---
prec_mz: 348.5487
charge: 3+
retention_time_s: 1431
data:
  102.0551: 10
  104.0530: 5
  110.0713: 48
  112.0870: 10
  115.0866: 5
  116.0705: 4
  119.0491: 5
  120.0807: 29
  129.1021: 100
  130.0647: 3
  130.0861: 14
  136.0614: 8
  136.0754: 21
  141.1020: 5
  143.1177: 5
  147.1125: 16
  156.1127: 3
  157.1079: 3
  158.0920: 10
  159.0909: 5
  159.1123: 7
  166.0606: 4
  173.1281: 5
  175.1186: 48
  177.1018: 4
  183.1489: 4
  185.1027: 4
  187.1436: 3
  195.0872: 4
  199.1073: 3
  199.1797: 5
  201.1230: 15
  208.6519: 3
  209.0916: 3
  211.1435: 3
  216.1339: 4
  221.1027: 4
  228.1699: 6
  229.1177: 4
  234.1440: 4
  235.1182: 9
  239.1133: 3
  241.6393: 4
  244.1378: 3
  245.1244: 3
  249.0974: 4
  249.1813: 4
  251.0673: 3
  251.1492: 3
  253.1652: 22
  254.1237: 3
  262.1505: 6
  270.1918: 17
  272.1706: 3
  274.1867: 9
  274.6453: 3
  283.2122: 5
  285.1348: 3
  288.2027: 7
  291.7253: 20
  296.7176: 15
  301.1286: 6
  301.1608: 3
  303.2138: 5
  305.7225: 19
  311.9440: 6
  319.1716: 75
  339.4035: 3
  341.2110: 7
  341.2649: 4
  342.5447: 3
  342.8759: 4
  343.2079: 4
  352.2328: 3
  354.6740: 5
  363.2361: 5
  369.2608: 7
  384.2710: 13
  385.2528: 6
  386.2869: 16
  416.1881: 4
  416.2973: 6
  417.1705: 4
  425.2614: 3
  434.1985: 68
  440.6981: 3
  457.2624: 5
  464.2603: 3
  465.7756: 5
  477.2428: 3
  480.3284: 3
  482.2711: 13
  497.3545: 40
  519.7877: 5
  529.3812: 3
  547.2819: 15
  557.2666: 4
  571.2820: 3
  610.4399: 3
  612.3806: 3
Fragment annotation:
- y1 +R, 175.1186
- y2 +S, 262.1505
- y3 +G, 319.1716
- y4 +D, 434.1985
- y5 +L, 547.2819
- y8^2+ +RVK, 465.7756
- b2 +IR, 270.1918
- b3 +V, 369.2608
- b4 +K, 497.3545
- b4^2+, 249.1813
- b5 +L, 610.4399
- b5^2+, 305.7225
- b6^2+ +D, 363.2361
- y1-H2O, 157.1079
- y1-NH3, 158.0920
- y2-H2O, 244.1378
- y2-NH3, 245.1244
- y3-H2O, 301.1608
- y4-H2O, 416.1881
- y4-NH3, 417.1705
- y4-NH3^2+, 209.0916
- y8-NH3^2+, 457.2624
- b2-NH3, 253.1652
- b3-NH3, 352.2328
- b4-NH3, 480.3284
- b5-H2O^2+, 296.7176
- a3, 341.2649
- parent-H2O^3+, 342.5447
- parent-NH3^3+, 342.8759
- LD-CO internal, 201.1230
- VK internal, 228.1699
- LD internal, 229.1177
- RVK internal, 384.2710
- imm. R-NH3, 112.0870
- parent-NH3^3+ isotope, 343.2079
Sequences that fit:
1. IRVKLDGSR [99%]
PTMs: none; Chemical formula: C44H82N16O13; Matched intensity: 46%; Source protein: Small ribosomal subunit protein eS7 (RPS7, P62081); Protein positions: 144-152; Species: Homo sapiens; Observed mass: 1042.624 Da; Residues whose order the peaks leave open: none

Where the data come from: The material is from Homo sapiens. Enzymatic digestion was performed using trypsin. Fragmentation type: HCD.